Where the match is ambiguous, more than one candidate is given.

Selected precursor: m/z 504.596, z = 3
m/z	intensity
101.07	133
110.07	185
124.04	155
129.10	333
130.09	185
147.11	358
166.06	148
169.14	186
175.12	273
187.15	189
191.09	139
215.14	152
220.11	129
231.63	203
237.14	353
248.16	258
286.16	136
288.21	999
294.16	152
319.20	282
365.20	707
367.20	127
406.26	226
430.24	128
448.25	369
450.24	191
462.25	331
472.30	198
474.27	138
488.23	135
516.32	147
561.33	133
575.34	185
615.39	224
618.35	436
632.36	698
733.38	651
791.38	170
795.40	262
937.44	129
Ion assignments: y(1) = 147.11, y(2) = 248.16, y(3) = 319.20, y(4) = 448.25, y(5) = 561.33, y(6) = 618.35, y(7) = 733.38, y(9) = 937.44, b(2) = 237.14, b(3) = 294.16, b(4) = 365.20, b(5) = 462.25, b(5)++ = 231.63, b(6) = 575.34, b(7) = 632.36, y(1)-H2O = 129.10, y(1)-NH3 = 130.09, y(4)-H2O = 430.24, H immonium = 110.07
Shortlist:
- VHGAPLGM(+15.99)DGIEATK, 99%
PTMs: oxidation on M8 | Intensity explained: 58% | Protein: Transketolase (tkt, A0AAW8R8E8) | Location: 261-275 | Observed mass: 1510.766 Da | Order not shown by the fragments: V1-H2

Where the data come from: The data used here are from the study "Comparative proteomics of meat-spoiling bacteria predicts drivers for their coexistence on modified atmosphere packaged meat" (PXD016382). Conditions of this sample: material: bacterial cells; medium: meat simulation medium; time: exponential growth phase. Protease: trypsin. Mass spectrometer: Q Exactive HF-X. Fragmentation method: HCD.